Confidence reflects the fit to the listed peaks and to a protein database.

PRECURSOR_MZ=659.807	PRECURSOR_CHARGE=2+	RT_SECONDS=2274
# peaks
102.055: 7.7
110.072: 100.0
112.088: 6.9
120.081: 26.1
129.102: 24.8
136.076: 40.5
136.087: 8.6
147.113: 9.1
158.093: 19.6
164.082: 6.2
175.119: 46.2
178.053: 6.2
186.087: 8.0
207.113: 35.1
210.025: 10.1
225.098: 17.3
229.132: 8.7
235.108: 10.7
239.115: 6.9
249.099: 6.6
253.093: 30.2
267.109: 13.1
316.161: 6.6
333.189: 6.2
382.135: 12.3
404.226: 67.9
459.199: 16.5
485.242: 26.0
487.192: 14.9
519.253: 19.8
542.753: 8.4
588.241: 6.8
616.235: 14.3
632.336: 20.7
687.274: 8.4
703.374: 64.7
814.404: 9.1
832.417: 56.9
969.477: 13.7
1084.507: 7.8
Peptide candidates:
- AYDHEAIDASAR	99%
Monoisotopic mass: 1317.5949 Da
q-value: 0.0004
Source protein: Small ribosomal subunit protein uS10 (rpsJ, A0QSD0)
What each peak is:
- 175.119: y1+ +R
- 333.189: y3+ +SA
- 404.226: y4+ +A
- 519.253: y5+ +D
- 632.336: y6+ +I
- 703.374: y7+ +A
- 832.417: y8+ +E
- 969.477: y9+ +H
- 485.242: y9++
- 1084.507: y10+ +D
- 542.753: y10++
- 235.108: b2+ +AY
- 487.192: b4+ +DH
- 616.235: b5+ +E
- 687.274: b6+ +A
- 158.093: y1-NH3+
- 229.132: y2-NH3+
- 316.161: y3-NH3+
- 814.404: y8-H2O+
- 207.113: a2+
- 459.199: a4+
- 588.241: a5+
- 225.098: internal DH-CO
- 239.115: internal HE-CO
- 249.099: internal HE-H2O
- 253.093: internal DH
- 267.109: internal HE
- 382.135: internal DHE
- 102.055: Imm-E
- 110.072: Imm-H
- 112.088: Imm-R-NH3
- 136.076: Imm-Y

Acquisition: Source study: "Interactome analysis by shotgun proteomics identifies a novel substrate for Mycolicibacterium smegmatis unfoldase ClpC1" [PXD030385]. Derived from Mycolicibacterium smegmatis MC2 155. Sample details: strain: MC2155; treatment: anti-FLAG co-immunoprecipitation. Proteins were subjected to digestion with trypsin. MS used: Q Exactive.